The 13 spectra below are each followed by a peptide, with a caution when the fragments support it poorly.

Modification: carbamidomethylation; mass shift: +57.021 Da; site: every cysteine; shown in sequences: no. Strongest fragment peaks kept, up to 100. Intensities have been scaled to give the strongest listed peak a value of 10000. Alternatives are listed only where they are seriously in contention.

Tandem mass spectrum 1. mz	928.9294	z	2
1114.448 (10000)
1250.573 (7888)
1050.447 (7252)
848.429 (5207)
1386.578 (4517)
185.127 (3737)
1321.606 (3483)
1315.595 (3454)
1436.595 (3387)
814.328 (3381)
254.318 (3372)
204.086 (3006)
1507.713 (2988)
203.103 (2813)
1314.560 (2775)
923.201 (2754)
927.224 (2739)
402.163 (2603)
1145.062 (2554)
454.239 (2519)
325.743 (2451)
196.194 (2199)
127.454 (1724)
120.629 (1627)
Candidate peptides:
- LATANASINADFSM(ox)EER at M+1 (80%)
Identified fragments:
  1114.448 y9
  1250.573 y11-CH4SO
  1050.447 y9-CH4SO
  185.127 b2
  1321.606 y12-CH4SO
  814.328 y6
  1314.560 y11

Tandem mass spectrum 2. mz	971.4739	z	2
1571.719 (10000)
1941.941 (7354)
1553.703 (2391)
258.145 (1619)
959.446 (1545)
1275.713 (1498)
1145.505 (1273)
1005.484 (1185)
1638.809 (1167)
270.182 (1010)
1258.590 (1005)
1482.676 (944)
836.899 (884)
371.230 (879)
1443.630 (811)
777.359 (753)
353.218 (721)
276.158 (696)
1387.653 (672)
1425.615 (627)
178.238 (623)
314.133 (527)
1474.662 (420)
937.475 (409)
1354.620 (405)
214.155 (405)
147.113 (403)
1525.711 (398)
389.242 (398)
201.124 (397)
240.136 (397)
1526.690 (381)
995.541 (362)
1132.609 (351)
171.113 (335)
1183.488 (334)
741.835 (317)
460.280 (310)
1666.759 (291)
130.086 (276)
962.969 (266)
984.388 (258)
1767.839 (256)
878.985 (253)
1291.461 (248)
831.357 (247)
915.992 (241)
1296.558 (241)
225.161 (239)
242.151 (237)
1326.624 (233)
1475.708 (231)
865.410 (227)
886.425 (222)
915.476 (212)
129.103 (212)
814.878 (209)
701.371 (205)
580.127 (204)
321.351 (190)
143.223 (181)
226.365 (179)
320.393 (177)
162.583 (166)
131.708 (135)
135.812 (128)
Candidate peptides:
- LGVTPSEIADGYEQALEK and a sodium ion in place of a proton (+21.982 Da), position not fixed by the fragments (90%)
Identified fragments:
  1571.719 y14
  1941.941 precursor
  1553.703 b15
  258.145 y2-H2O
  1145.505 y10
  1005.484 b10
  270.182 b3
  1258.590 y11
  1482.676 b14
  836.899 y15^2
  371.230 b4
  777.359 y14-H2O^2
  353.218 b4-H2O
  276.158 y2
  1387.653 y12
  314.133 int(PSE)
  1474.662 y13
  937.475 y8
  1354.620 b13
  147.113 y1
  1525.711 a15
  389.242 y3
  201.124 int(VT)
  171.113 b2
  460.280 y4
  130.086 y1-NH3
  962.969 precursor-NH3^2
  1326.624 a13
  886.425 y16^2
  129.103 y1-H2O

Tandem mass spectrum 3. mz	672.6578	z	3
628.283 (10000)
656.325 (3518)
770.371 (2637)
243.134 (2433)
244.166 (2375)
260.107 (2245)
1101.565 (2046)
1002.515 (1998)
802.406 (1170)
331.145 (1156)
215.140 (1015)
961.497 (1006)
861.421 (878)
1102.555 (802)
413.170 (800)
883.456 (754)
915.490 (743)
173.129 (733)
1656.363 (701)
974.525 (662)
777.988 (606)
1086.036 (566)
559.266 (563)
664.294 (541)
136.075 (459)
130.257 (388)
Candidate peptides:
- GAMAVVDGNVM(ox)AINPGEEPK at M+1 (90%)
Formula: C84H139N23O30S2; Calculated mass: 2013.9500 Da; Residues whose order the peaks leave open: G1-M3, V5-A12, P15-E18, P19-K20
Identified fragments:
  656.325 y6
  770.371 y7
  244.166 y2
  260.107 b3
  331.145 b4
  413.170 int(PGEE)
  883.456 y8

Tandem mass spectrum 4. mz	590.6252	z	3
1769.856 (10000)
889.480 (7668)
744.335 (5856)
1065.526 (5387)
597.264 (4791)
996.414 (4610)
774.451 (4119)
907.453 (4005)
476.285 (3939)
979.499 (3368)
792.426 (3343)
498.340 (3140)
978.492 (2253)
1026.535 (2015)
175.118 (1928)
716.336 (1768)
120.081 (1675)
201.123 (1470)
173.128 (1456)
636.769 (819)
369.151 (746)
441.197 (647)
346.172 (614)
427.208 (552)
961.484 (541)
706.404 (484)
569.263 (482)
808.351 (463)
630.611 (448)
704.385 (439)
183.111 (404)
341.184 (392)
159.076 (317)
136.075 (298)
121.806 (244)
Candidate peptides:
- RN(-nh3)DVEFHDFEPIIR (70%)
Identified fragments:
  1769.856 precursor
  889.480 y7
  744.335 b6
  597.264 b5
  996.414 b8
  774.451 y6
  498.340 y4
  1026.535 y8
  175.118 y1
  716.336 a6
  120.081 immonium F
  636.769 b10^2
  369.151 b3
  441.197 b7^2

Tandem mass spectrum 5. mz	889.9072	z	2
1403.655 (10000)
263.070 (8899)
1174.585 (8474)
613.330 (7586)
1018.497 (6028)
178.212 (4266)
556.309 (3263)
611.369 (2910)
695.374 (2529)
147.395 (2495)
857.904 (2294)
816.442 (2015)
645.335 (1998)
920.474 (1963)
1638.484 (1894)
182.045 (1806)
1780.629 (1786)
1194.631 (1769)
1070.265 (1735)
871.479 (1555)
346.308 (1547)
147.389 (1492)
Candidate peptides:
- DM(ox)LGGN(deam)GVSDEYHVIR (75%)
Identified fragments:
  1403.655 y13
  263.070 b2
  1174.585 y10
  1018.497 y8
  857.904 precursor-CH4SO^2
  816.442 y6

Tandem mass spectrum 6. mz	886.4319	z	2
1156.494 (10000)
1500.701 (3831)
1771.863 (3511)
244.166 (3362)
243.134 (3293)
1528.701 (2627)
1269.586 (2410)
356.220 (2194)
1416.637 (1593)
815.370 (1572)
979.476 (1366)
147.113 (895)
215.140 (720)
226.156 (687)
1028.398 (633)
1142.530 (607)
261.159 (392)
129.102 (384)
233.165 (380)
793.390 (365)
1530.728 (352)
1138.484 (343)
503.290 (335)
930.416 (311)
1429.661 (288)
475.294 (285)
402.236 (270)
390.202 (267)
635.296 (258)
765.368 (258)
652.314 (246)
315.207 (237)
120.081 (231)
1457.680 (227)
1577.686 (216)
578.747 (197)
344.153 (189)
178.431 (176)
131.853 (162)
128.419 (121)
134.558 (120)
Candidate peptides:
- LELFLPEDYPMSAPK plus a sodium ion in place of a proton (+21.982 Da), site not determined (90%)
Identified fragments:
  1156.494 y10
  1500.701 a13
  1771.863 precursor
  244.166 y2
  243.134 b2
  1528.701 b13
  1269.586 y11
  356.220 b3
  1416.637 y12
  979.476 b8
  147.113 y1
  215.140 a2
  226.156 y2-H2O
  1142.530 b9
  261.159 int(LF)
  129.102 y1-H2O
  233.165 int(LF-CO)
  793.390 y7
  1138.484 y10-H2O
  503.290 b4
  930.416 y8
  1429.661 a12
  475.294 a4
  402.236 y4
  390.202 int(ELF)
  635.296 y11^2
  765.368 y13^2
  315.207 y3
  120.081 immonium F
  1457.680 b12
  578.747 y10^2

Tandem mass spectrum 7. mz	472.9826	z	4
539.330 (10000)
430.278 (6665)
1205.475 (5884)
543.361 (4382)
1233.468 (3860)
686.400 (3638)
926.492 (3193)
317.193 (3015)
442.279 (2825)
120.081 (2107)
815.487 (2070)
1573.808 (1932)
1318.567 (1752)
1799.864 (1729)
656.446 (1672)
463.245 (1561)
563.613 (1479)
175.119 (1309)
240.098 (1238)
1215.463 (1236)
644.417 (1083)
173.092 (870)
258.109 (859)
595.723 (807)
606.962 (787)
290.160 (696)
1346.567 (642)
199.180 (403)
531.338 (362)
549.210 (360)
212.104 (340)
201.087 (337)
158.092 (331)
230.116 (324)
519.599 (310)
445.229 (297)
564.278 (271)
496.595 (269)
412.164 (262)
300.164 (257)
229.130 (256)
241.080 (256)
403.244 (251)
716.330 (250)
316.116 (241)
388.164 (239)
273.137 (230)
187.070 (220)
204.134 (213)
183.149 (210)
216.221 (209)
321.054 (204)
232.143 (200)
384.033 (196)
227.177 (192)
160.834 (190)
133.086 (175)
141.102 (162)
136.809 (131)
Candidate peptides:
- AEDSDEQLLGHLLIAAR and a calcium ion in place of two protons (+37.947 Da), position not fixed by the fragments (40%)
Identified fragments:
  430.278 y4
  1205.475 a11
  543.361 y5
  1233.468 b11
  317.193 y3
  1573.808 y14
  1318.567 a12
  1799.864 y16-H2O
  656.446 y6
  563.613 y15^3
  175.119 y1
  240.098 int(EQ-H2O)
  1215.463 b11-H2O
  173.092 a2
  258.109 int(EQ)
  1346.567 b12
  199.180 int(LL-CO)
  201.087 b2
  158.092 y1-NH3
  230.116 int(EQ-CO)
  300.164 y3-NH3
  229.130 y2-NH3
  316.116 b3
  227.177 int(LL)

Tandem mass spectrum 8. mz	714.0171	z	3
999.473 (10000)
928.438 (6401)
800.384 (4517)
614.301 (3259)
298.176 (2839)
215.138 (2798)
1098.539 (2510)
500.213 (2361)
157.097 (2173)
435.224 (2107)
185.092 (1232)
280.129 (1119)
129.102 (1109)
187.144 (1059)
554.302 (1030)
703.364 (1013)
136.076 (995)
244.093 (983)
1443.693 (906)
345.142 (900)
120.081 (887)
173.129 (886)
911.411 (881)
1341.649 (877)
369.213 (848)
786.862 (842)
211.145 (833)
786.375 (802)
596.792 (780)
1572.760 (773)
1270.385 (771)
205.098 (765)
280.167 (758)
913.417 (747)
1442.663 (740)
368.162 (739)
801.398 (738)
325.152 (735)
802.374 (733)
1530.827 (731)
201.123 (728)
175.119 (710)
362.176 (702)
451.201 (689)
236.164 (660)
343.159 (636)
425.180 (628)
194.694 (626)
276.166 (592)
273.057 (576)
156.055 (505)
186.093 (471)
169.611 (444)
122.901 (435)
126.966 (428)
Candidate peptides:
- SPLASIETN(deam)QVAQWNSHTR (90%)
- SPLASIETNQ(deam)VAQWNSHTR (10%)
Same sequence; the site is what is uncertain.
Formula: C91H142N28O32; Calculated mass: 2139.0345 Da; Residues whose order the peaks leave open: S1-P2, S5-E7, T8-Q10, N15-H17
Identified fragments, assuming the first:
  999.473 y8
  928.438 y7
  800.384 y6
  614.301 y5
  298.176 b3
  1098.539 y9
  157.097 a2
  185.092 b2
  244.093 int(N(deam)Q)
  345.142 int(TN(deam)Q)
  173.129 int(SI-CO)
  911.411 y7-NH3
  369.213 b4
  211.145 int(PL)
  280.167 b3-H2O
  913.417 y16-NH3^2
  1442.663 y12
  201.123 int(SI)
  175.119 y1
  343.159 int(N(deam)QV)
  276.166 y2

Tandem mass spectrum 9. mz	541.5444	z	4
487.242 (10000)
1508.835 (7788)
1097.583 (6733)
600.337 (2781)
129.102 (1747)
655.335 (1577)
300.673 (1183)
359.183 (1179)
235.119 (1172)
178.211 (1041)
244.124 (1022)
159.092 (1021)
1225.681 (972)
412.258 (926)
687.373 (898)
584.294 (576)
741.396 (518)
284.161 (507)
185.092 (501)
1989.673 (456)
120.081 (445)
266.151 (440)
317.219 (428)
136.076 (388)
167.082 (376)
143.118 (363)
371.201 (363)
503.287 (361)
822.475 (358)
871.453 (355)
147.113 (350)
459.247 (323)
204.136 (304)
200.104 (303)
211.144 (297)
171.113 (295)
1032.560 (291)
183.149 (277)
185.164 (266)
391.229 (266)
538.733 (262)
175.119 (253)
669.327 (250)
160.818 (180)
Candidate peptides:
- RW(ox)QPAPSVKPIAESPGELGK (75%)
Identified fragments:
  487.242 b3
  1508.835 y15
  1097.583 y11
  600.337 y6
  129.102 y1-H2O
  655.335 b5
  300.673 y6^2
  359.183 b2
  235.119 b3-H2O^2
  244.124 b3^2
  159.092 immonium W
  1225.681 y12
  412.258 int(PSVK)
  687.373 y7
  584.294 b4
  284.161 int(PSV)
  185.092 int(PS)
  266.151 int(PAP)
  317.219 y3
  167.082 int(PS-H2O)
  143.118 int(LG-CO)
  503.287 y5
  147.113 y1
  459.247 a3
  204.136 y2
  211.144 int(PI)
  171.113 int(LG)
  183.149 int(PI-CO)

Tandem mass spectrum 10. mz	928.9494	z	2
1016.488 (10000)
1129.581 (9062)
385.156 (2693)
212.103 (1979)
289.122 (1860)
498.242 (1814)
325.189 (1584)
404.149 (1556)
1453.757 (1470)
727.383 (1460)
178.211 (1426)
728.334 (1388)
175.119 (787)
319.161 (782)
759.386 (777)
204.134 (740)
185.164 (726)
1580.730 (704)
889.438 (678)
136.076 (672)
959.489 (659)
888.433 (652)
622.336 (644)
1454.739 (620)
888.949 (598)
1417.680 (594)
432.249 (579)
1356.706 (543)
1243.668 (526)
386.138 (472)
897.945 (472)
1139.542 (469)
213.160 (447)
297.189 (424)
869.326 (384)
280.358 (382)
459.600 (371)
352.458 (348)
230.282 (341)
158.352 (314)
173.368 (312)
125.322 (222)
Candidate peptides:
- (fo)-IM(ox)DPNIIGAEHYNVAR (85%)
Formula: C80H125N23O26S; Calculated mass: 1855.8887 Da; Residues whose order the peaks leave open: I1-M2, N5-I6, G8-A9, Y12-A15
Identified fragments:
  1016.488 y9
  1129.581 y10
  212.103 int(PN)
  289.122 b2
  325.189 int(PNI)
  404.149 b3
  1453.757 y13
  727.383 y13^2
  728.334 b6
  175.119 y1
  759.386 y6
  889.438 y7 13C
  136.076 immonium Y
  888.433 y7
  622.336 y5
  1356.706 y12
  386.138 b3-H2O

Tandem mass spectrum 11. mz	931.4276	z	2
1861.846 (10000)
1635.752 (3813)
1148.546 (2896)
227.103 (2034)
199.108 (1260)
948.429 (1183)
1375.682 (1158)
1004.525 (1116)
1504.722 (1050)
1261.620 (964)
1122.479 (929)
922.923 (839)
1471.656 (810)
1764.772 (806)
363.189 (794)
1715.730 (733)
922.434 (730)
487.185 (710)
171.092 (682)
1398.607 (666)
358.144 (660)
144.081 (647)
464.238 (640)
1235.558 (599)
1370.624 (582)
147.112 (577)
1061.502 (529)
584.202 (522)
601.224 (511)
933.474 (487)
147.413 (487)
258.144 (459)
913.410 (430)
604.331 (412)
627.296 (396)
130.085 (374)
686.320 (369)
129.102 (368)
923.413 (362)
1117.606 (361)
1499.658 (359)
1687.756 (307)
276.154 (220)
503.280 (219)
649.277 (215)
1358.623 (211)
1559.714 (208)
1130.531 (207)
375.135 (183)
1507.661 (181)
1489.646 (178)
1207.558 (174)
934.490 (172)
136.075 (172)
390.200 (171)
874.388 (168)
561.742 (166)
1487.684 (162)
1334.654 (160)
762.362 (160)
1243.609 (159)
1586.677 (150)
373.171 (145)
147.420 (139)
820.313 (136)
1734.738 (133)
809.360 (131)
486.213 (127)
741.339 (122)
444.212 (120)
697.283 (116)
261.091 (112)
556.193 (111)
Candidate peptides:
- PEMENLSIGEIYTSEK plus a sodium ion in place of a proton (+21.982 Da), site not determined (90%)
Identified fragments:
  1861.846 precursor
  1635.752 y14
  1148.546 y10
  227.103 b2
  199.108 a2
  948.429 y8
  1375.682 y12
  1504.722 y13
  1261.620 y11
  1122.479 b10
  922.923 precursor-NH3^2
  1764.772 y15
  363.189 y3
  1715.730 b15
  922.434 precursor-H2O^2
  487.185 b4
  1398.607 b12
  358.144 b3
  464.238 y4
  1235.558 b11
  1370.624 a12
  147.112 y1
  1061.502 y9
  584.202 b5-NH3
  601.224 b5
  258.144 y2-H2O
  627.296 y5
  130.085 y1-NH3
  129.102 y1-H2O
  1499.658 b13
  1687.756 a15
  276.154 y2
  1358.623 y12-NH3
  1130.531 y10-H2O
  375.135 int(MEN)
  1207.558 a11
  136.075 immonium Y
  874.388 y7-NH3
  1487.684 y13-NH3
  1243.609 y11-H2O
  1586.677 b14
  809.360 y14-H2O^2
  697.283 b6-NH3
  261.091 int(EM)

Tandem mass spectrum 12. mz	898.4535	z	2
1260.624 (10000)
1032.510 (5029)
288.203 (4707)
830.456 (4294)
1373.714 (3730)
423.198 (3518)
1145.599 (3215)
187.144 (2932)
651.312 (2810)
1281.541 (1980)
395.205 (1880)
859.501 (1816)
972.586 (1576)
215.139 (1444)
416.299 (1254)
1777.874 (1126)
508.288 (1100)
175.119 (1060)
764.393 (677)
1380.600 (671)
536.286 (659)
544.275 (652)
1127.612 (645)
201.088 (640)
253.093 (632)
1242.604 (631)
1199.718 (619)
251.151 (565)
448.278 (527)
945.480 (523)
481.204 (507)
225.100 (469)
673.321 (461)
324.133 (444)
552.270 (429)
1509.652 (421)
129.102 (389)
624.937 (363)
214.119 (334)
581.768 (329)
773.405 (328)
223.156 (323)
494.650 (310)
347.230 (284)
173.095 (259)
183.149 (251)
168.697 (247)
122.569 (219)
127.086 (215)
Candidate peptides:
- VADHIDISN(deam)GLAWDLR (99%)
Formula: C79H122N22O26; Calculated mass: 1794.8901 Da; Residues whose order the peaks leave open: V1-H4, G10-D14
Identified fragments:
  1260.624 y11
  1032.510 y9
  288.203 y2
  830.456 y7
  1373.714 y12
  423.198 b4
  1145.599 y10
  651.312 b6
  395.205 a4
  508.288 a5
  175.119 y1
  764.393 b7
  536.286 b5
  253.093 int(DH)
  1242.604 y11-H2O
  251.151 int(HI)
  945.480 y8
  481.204 int(DHID)
  225.100 int(DH-CO)
  324.133 int(ADH)
  223.156 int(HI-CO)

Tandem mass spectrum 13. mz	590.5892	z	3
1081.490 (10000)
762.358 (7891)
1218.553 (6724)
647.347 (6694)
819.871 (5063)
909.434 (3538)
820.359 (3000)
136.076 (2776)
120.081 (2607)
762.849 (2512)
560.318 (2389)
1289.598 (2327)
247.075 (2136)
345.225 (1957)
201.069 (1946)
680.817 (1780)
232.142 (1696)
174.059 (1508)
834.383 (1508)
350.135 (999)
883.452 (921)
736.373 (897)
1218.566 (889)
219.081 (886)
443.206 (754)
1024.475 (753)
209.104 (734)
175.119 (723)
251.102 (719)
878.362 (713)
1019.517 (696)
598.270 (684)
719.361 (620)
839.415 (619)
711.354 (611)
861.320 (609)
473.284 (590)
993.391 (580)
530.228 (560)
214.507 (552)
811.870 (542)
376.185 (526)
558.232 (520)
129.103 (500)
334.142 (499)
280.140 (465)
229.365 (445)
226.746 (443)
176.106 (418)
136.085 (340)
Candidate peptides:
- MDYAAHGDFN(deam)SSQLGR (98%)
Formula: C74H108N22O27S; Calculated mass: 1768.7475 Da; Residues whose order the peaks leave open: F9-N10
Identified fragments:
  1081.490 y10
  762.358 y14^2
  1218.553 y11
  647.347 y6
  819.871 y15^2
  909.434 y8
  136.076 immonium Y
  120.081 immonium F
  560.318 y5
  1289.598 y12
  247.075 b2
  345.225 y3
  680.817 y13^2
  232.142 y2
  350.135 int(DYA)
  219.081 a2
  443.206 int(YAAH)
  1024.475 y9
  209.104 int(AH)
  175.119 y1
  861.320 b8
  473.284 y4
  280.140 int(AAH)

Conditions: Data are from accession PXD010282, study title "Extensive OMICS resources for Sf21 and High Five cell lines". The study's record names Spodoptera frugiperda and Trichoplusia ni. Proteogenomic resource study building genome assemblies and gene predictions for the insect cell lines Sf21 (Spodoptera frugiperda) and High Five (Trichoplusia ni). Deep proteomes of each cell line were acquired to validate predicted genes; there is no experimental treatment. The proteins underwent trypsin digestion. Fragments with a clear isotope pattern were recalculated as singly charged ions.